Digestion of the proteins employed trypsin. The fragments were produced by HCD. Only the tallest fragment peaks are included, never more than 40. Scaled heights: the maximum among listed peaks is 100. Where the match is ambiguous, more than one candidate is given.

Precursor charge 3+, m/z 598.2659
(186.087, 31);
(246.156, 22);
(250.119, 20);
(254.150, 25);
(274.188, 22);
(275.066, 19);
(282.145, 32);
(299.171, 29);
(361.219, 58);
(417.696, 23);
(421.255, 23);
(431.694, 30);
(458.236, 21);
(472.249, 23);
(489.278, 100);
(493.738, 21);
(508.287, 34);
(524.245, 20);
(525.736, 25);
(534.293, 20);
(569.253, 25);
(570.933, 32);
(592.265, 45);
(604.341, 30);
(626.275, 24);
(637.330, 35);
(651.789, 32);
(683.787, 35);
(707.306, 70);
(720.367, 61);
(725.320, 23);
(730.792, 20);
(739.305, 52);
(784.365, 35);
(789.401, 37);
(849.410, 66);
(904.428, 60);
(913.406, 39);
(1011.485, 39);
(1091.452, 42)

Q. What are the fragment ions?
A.
186.087	b2
274.188	y2
282.145	b3-NH3
299.171	b3
421.255	y3
431.694	b8-H2O^2+
493.738	y8-CH4SO^2+
508.287	y4
524.245	b5-H2O
525.736	y8^2+
569.253	y9^2+
592.265	parent-H2O^3+
626.275	y10^2+
637.330	y5
651.789	y11-CH4SO^2+
683.787	y11^2+
720.367	y6-CH4SO
725.320	b7-H2O
739.305	y12-NH3^2+
784.365	y6
849.410	y7-CH4SO
913.406	y7

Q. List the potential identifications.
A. QGLQDNSHEM(ox)ESFVR
Probability correct: 0.99
Could also be: none

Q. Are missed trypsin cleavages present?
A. Count: 0.

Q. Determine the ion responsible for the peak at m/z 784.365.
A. For m/z 784.365, the assignment is y6: the last 6 residues (MESFVR), charge 1+.

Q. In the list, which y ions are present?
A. y2, y3, y4, y5, y6, y7, y8, y9, y10 and y11.